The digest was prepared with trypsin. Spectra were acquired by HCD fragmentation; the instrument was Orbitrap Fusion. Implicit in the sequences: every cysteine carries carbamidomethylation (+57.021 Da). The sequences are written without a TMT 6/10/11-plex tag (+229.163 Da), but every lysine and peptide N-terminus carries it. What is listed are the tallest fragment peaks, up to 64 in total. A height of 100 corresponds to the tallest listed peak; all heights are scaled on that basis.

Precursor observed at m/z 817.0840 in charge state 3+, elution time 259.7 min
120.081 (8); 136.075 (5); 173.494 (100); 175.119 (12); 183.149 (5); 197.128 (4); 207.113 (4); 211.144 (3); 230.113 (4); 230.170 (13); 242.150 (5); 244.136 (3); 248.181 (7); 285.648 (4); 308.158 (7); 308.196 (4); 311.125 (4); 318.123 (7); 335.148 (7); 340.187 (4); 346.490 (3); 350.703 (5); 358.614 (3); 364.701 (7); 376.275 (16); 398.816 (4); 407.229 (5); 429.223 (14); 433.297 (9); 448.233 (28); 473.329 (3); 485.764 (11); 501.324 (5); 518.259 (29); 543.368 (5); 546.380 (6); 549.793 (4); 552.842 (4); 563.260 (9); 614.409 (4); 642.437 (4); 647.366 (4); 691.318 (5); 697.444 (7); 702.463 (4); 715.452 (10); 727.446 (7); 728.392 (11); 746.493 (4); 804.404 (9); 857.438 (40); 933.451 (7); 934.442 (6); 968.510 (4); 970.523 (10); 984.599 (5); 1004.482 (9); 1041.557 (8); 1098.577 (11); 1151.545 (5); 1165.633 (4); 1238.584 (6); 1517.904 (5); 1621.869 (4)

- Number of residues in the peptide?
  Peptide length = 19 residues.

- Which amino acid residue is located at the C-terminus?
  Arginine (R).

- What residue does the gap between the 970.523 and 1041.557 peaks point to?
  Observed difference: 71.034. Matching residue: alanine (A). Residue mass: 71.037.

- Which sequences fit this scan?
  {"CQPLELAGLSFAELQDLCR": "confident, 99%"}

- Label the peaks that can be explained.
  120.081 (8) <F immonium>; 136.075 (5) <none>; 173.494 (100) <none>; 175.119 (12) <y1>; 183.149 (5) <none>; 197.128 (4) <none>; 207.113 (4) <none>; 211.144 (3) <none>; 230.113 (4) <none>; 230.170 (13) <cleaved tag>; 242.150 (5) <internal-LAG>; 244.136 (3) <none>; 248.181 (7) <none>; 285.648 (4) <none>; 308.158 (7) <none>; 308.196 (4) <none>; 311.125 (4) <none>; 318.123 (7) <y2-17>; 335.148 (7) <y2>; 340.187 (4) <internal-PLE>; 346.490 (3) <none>; 350.703 (5) <none>; 358.614 (3) <none>; 364.701 (7) <none>; 376.275 (16) <none>; 398.816 (4) <none>; 407.229 (5) <none>; 429.223 (14) <none>; 433.297 (9) <none>; 448.233 (28) <y3>; 473.329 (3) <none>; 485.764 (11) <none>; 501.324 (5) <none>; 518.259 (29) <b2>; 543.368 (5) <none>; 546.380 (6) <none>; 549.793 (4) <none>; 552.842 (4) <none>; 563.260 (9) <y4>; 614.409 (4) <none>; 642.437 (4) <none>; 647.366 (4) <none>; 691.318 (5) <y5>; 697.444 (7) <none>; 702.463 (4) <none>; 715.452 (10) <none>; 727.446 (7) <none>; 728.392 (11) <b4>; 746.493 (4) <none>; 804.404 (9) <y6>; 857.438 (40) <b5>; 933.451 (7) <y7>; 934.442 (6) <none>; 968.510 (4) <none>; 970.523 (10) <b6>; 984.599 (5) <none>; 1004.482 (9) <y8>; 1041.557 (8) <b7>; 1098.577 (11) <b8>; 1151.545 (5) <y9>; 1165.633 (4) <none>; 1238.584 (6) <y10>; 1517.904 (5) <none>; 1621.869 (4) <none>